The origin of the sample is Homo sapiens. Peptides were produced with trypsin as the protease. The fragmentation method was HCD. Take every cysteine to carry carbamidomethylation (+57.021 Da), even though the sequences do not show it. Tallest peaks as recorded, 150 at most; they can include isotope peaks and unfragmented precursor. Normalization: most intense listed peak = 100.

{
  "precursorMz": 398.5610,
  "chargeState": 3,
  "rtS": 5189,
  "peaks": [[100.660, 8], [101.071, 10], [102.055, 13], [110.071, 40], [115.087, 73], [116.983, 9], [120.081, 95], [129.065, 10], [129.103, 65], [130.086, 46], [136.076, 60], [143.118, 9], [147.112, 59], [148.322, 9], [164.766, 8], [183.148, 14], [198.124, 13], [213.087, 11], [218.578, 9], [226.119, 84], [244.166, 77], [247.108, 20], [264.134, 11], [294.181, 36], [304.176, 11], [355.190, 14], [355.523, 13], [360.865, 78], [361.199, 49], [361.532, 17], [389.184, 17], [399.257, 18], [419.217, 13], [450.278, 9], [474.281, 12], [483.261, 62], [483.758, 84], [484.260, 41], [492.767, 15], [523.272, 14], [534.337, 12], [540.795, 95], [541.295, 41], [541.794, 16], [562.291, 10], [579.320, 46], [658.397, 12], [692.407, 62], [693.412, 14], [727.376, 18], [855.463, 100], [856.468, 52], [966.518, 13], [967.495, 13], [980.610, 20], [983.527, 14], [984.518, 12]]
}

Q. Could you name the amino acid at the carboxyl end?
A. It is lysine (K).

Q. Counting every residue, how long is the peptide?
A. It has 9 residues.

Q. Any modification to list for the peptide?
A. The answer is no.

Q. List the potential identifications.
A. LPQYLERFK, confident

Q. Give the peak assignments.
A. 147.112 [y1], 294.181 [y2], 450.278 [y3], 579.320 [y4], 692.407 [y5], 855.463 [y6], 983.527 [y7], 540.795 [y8++], 360.865 [y8+++], 129.103 [y1-H2O], 130.086 [y1-NH3], 562.291 [y4-NH3], 483.261 [y7-H2O++], 483.758 [y7-NH3++], 183.148 [a2], 198.124 [internal-PQ-CO], 226.119 [internal-PQ], 304.176 [internal-RF], 389.184 [internal-PQY], 101.071 [imm Q], 102.055 [imm E], 120.081 [imm F], 136.076 [imm Y], 361.199 [y8+++ isotope], 361.532 [y8+++ 2nd isotope], 484.260 [y7-NH3++ isotope], 541.295 [y8++ isotope], 541.794 [y8++ 2nd isotope], 693.412 [y5 isotope], 856.468 [y6 isotope]